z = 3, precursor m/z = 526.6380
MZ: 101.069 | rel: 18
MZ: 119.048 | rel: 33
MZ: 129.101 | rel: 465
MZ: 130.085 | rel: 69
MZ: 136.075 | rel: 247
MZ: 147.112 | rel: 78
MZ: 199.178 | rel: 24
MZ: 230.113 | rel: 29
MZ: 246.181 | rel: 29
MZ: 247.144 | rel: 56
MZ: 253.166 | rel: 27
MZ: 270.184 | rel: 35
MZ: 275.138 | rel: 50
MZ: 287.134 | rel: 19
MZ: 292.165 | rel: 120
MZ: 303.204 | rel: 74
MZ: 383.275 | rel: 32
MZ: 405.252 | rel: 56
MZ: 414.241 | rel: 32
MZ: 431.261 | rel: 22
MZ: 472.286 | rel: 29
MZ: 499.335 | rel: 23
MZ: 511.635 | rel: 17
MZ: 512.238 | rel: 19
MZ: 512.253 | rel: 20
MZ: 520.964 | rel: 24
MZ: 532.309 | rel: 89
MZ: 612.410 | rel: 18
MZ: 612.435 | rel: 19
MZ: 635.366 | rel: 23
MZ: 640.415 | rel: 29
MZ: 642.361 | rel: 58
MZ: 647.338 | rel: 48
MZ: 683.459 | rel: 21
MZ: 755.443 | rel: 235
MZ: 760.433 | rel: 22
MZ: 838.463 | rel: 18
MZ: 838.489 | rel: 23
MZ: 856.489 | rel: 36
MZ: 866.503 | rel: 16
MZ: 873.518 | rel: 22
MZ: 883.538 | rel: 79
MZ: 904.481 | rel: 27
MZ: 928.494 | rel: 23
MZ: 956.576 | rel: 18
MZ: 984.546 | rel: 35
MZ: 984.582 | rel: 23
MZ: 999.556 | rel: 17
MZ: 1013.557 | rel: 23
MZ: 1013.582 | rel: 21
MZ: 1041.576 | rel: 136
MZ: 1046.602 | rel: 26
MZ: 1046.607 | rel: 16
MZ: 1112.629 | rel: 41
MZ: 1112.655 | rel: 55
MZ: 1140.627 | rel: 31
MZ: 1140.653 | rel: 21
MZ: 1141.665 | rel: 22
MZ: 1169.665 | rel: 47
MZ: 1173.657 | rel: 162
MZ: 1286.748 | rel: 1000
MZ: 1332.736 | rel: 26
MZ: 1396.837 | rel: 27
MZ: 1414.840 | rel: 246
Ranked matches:
1) YKIIRGSLDTQGVK (confidence 99%)
Modified residues: none; Monoisotopic mass: 1576.8937 Da; Error: -1.0 ppm; Bond coverage: 11 of 13; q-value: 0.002; Residues the ladder does not order: I4-R5, G6-S7
Marked peaks:
147.112: y1
246.181: y2
303.204: y3
431.261: y4
532.309: y5
647.338: y6
760.433: y7
904.481: y9
1173.657: y11
1286.748: y12
1414.840: y13
472.286: y13+++
292.165: b2
405.252: b3
1046.602: b9
1332.736: b12
129.101: y1-H2O
130.085: y1-NH3
414.241: y4-NH3
635.366: y12-NH3++
1396.837: y13-H2O
275.138: b2-NH3
520.964: parent-NH3+++
230.113: int TQ
287.134: int TQG
383.275: int IIR
136.075: imm(Y)

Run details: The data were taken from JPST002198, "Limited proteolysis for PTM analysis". Proteins were digested with trypsin. MS instrument: TripleTOF 5600.